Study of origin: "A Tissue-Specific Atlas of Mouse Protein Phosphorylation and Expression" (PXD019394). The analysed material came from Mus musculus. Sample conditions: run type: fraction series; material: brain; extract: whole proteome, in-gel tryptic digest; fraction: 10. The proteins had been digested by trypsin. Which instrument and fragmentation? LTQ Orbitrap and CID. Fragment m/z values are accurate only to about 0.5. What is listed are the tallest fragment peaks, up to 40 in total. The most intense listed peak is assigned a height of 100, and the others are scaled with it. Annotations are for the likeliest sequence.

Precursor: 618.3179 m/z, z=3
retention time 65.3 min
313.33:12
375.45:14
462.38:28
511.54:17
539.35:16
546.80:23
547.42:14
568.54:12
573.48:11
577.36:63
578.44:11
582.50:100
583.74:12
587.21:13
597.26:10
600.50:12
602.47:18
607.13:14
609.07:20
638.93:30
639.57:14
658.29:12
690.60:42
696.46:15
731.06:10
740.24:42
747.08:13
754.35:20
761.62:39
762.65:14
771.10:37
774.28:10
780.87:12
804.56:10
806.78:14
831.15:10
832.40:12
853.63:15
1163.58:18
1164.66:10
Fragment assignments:
375.45: y3
462.38: y4
577.36: y5
690.60: y6
761.62: y7
832.40: y8
658.29: y14 2+
771.10: y16 2+
806.78: y17 2+
313.33: b4
539.35: b6
511.54: b12 2+
546.80: b13 2+
1163.58: b14
582.50: b14 2+
638.93: b15 2+
696.46: b16 2+
740.24: b17 2+
573.48: b14-H2O 2+
731.06: b17-H2O 2+
831.15: b19-H2O 2+
578.44: y5 isotope
762.65: y7 isotope
1164.66: b14 isotope
Candidates: {"SGPAPEPSGGLAAALDSSLR": 0.99}
Molecular formula: C78H129N23O29; Calculated monoisotopic mass: 1851.9327 Da; Error: -0.4 ppm; Intensity explained: 73%; Protein's organism: Mus musculus; Residues whose order the peaks leave open: S1-P3, P5-E6, P7-A12, S18-R20